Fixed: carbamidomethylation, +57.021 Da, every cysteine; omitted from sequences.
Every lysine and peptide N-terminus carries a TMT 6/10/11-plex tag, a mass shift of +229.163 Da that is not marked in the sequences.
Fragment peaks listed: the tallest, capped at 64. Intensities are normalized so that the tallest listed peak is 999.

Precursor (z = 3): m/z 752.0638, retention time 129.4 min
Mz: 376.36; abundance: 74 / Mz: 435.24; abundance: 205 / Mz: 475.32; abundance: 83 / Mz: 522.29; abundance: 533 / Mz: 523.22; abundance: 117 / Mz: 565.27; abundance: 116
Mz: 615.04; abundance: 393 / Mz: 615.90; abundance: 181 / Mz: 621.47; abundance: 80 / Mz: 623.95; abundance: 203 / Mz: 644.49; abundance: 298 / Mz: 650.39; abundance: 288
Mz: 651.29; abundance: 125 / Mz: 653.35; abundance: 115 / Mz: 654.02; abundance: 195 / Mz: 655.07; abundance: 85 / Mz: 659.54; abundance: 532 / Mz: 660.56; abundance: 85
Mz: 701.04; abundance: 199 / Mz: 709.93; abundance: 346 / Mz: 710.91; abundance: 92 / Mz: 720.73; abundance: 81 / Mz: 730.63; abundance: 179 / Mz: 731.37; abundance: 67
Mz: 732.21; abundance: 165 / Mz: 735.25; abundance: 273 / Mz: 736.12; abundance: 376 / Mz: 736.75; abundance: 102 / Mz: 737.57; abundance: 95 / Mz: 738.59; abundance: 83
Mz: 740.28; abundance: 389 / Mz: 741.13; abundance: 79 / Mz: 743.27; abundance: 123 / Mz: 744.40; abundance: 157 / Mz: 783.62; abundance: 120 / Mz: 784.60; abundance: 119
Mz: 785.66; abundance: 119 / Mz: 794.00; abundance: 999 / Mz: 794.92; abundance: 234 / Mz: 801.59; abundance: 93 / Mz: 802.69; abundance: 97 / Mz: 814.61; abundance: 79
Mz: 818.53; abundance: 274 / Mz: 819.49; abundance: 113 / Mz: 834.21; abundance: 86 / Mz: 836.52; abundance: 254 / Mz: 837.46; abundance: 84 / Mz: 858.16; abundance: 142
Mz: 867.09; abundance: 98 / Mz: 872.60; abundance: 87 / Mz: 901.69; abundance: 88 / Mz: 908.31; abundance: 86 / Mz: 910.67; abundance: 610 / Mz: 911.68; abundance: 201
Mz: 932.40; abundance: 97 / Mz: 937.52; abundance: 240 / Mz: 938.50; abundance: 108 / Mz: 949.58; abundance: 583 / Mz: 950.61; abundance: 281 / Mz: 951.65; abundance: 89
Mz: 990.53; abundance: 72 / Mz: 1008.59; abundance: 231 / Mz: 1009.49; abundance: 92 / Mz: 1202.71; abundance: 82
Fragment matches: 435.24 is y3; 522.29 is y4; 523.22 is y4 iso1; 615.04 is b10-H2O(2+); 623.95 is b10(2+); 650.39 is y5; 651.29 is y5 iso1; 653.35 is y12(2+); 659.54 is b11(2+); 701.04 is b12-H2O(2+); 709.93 is b12(2+); 731.37 is y6-H2O; 794.00 is b14-H2O(2+); 818.53 is b6; 836.52 is y7; 837.46 is y7 iso1; 858.16 is b15-H2O(2+); 867.09 is b15(2+); 901.69 is b16-H2O(2+); 910.67 is b16(2+); 937.52 is y8; 938.50 is y8 iso1; 949.58 is b7; 950.61 is b7 iso1; 990.53 is y9-H2O; 1008.59 is y9; 1009.49 is y9 iso1
Best candidate: MLTATAMPTVATSVQSPYR [good]
Elemental formula: C95[13C]4H165N24[15N]O30S2
Error: -0.2 ppm
Intensity explained: 59%
Bonds covered: 8 of 18
Protein's organism: Homo sapiens
Measured neutral mass: 2253.170 Da

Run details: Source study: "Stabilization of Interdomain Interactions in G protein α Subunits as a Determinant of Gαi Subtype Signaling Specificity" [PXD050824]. Sample source (organism): Homo sapiens. Digestion was done with trypsin. Fragmentation by CID; spectra measured on Orbitrap Fusion. Fragments were measured at unit resolution, so match them within 0.5 m/z.